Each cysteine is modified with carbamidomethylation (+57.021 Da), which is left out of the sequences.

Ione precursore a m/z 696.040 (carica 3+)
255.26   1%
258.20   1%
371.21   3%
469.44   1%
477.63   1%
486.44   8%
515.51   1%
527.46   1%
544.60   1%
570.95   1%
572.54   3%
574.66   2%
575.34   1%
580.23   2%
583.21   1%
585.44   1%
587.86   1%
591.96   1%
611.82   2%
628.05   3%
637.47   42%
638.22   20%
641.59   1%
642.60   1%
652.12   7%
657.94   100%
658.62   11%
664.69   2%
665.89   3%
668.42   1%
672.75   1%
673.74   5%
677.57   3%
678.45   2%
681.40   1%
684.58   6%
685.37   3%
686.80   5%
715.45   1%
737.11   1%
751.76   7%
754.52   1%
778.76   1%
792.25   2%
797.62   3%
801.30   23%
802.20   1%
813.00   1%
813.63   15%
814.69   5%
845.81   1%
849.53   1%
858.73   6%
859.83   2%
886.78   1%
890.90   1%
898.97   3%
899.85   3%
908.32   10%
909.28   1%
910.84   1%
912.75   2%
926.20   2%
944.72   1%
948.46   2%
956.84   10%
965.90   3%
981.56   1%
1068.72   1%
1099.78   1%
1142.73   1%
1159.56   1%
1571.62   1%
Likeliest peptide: DRVDVIDVSCIIGEAIRR, 0.99
Modified residues: only the fixed ones; Monoisotopic mass: 2085.1001 Da; Intensity explained: 51%; Cleavages seen: 7 of 17; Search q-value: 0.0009; Protein match: Ribose-phosphate pyrophosphokinase 5 (PRS5, Q12265); Order taken from the database: I6-D7, V8-R17
Peak annotations:
371.21 b3
486.44 b4
628.05 b11-18^2+
657.94 y17^3+
751.76 y13^2+
797.62 y7-17
801.30 y14^2+
813.63 b7
858.73 y15^2+
908.32 y16^2+
956.84 b17^2+

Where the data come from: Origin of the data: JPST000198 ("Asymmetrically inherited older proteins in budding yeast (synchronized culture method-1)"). organism=Saccharomyces cerevisiae. The sample: material: daughter cells; treatment: alpha-factor synchronization; time: one cell cycle after G1 release; fraction: fraction 4. Digestion was done with trypsin. Mass spectrometer used: LTQ Orbitrap. MS2 resolution: low (0.5 m/z tolerance).